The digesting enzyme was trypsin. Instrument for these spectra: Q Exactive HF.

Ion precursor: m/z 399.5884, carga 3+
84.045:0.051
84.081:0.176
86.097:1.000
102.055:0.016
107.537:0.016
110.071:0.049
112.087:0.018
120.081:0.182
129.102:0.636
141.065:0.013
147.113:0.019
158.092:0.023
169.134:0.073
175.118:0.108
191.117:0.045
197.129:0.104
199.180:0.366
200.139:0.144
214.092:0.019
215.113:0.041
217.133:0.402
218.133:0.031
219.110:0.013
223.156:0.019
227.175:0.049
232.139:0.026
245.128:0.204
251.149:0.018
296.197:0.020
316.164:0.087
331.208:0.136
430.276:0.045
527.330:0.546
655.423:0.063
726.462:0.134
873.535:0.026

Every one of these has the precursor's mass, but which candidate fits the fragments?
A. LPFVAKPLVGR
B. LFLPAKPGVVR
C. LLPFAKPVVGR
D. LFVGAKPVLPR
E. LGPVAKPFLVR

The answer is LLPFAKPVVGR, option C.

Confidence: almost certain, 99%
Peak labels:
84.081 imm(K-NH3)
86.097 imm(L/I)
112.087 imm(R-NH3)
120.081 imm(F)
158.092 y1-NH3
169.134 internal PV-CO
175.118 y1
191.117 internal FA-CO
197.129 internal PV
199.180 a2
200.139 internal AK
215.113 y2-NH3
217.133 internal PF-CO
219.110 internal FA
227.175 b2
232.139 y2
245.128 internal PF
296.197 internal PVV
316.164 internal PFA
331.208 y3
430.276 y4
527.330 y5
655.423 y6
726.462 y7
873.535 y8